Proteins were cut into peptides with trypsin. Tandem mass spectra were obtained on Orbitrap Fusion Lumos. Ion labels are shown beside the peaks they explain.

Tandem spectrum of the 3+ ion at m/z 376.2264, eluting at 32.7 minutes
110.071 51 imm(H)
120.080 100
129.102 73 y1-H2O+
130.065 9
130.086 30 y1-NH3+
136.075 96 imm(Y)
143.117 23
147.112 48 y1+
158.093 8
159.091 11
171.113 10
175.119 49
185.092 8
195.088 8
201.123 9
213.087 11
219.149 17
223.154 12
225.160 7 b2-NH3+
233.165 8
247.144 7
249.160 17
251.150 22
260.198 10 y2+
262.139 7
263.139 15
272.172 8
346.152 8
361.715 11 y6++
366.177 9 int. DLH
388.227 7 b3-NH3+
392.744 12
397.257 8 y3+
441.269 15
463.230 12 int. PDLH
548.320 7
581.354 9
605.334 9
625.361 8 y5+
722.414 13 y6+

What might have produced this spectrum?
KLYPDLHLK
Probability correct: 99%
Alternatives: nothing close

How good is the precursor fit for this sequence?
Calculation gives m/z 376.2255, hence an error of +2.4 ppm.